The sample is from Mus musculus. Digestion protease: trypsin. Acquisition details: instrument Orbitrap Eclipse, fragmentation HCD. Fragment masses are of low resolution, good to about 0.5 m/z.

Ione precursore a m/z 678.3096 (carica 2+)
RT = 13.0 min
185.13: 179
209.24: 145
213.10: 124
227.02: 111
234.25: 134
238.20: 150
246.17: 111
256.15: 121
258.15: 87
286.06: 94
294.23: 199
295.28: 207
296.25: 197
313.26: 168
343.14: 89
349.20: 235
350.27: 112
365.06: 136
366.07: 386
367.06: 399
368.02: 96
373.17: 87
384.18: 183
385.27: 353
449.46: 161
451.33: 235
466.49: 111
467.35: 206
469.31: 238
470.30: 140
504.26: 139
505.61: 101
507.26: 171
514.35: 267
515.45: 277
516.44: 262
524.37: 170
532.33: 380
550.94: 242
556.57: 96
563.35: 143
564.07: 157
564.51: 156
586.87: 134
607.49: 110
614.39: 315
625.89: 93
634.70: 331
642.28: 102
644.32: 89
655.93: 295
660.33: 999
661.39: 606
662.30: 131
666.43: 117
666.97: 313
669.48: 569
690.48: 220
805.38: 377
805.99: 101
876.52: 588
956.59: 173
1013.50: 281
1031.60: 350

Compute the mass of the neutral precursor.
Applying (m/z − 1.00728) × 2 yields 1354.605 Da.

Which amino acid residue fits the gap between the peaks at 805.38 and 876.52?
The difference is 71.14, which corresponds to alanine (A), residue mass 71.04.

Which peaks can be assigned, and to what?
{"690.48": "y6", "805.38": "y7 +D", "876.52": "y8 +A", "1013.50": "y9 +H", "507.26": "y9²⁺", "550.94": "y10²⁺ +S", "634.70": "y12²⁺ +PA", "185.13": "b2 +SP", "256.15": "b3 +A", "343.14": "b4 +S", "666.43": "b7 +HAD", "238.20": "b3-H2O", "669.48": "precursor-H2O²⁺"}

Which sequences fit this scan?
SPASHADGQSGWR (high, 99%)

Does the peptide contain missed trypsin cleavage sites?
There are none.